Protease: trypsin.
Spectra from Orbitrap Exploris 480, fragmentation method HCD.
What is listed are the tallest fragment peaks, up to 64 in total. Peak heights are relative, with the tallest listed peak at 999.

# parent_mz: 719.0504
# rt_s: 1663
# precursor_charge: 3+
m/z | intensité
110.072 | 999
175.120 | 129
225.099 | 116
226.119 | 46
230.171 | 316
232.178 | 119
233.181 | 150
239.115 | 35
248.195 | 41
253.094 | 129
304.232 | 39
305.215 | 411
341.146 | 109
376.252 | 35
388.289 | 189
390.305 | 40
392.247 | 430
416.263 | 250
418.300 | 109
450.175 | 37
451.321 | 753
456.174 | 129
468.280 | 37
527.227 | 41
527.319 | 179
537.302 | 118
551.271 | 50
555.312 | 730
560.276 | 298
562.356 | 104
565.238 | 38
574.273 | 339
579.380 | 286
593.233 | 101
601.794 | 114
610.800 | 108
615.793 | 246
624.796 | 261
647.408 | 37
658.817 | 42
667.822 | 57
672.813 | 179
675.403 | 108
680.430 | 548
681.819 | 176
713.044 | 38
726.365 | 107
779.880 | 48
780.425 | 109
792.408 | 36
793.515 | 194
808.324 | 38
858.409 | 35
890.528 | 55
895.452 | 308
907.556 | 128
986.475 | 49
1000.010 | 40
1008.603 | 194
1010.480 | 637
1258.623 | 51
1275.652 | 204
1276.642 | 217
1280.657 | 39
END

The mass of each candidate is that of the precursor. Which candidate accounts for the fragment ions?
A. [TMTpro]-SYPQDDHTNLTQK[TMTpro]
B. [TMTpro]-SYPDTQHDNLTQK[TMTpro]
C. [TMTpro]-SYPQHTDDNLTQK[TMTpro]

Option: A; peptide: [TMTpro]-SYPQDDHTNLTQK[TMTpro]. Compare the matched b and y ions: 14 for A, 9 for B and 10 for C.

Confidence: confident
Fragment annotation: Imm-H = 110.07; internal-DH-CO = 225.10; internal-PQ = 226.12; internal-HT = 239.12; internal-DH = 253.09; cleaved tag = 305.22; internal-PQD = 341.15; b1 = 392.25; y1 = 451.32; internal-PQDD = 456.17; a2 = 527.32; b2-H2O = 537.30; b2 = 555.31; y2-NH3 = 562.36; b7++ = 574.27; y2 = 579.38; internal-PQDDH = 593.23; b8-H2O++ = 615.79; b8++ = 624.80; b9-H2O++ = 672.81; y3 = 680.43; b9++ = 681.82; prec-H2O+++ = 713.04; b11-H2O++ = 779.88; b4 = 780.43; y11-NH3++ = 792.41; y4 = 793.52; y5-NH3 = 890.53; b5 = 895.45; y5 = 907.56; y6 = 1008.60; b6 = 1010.48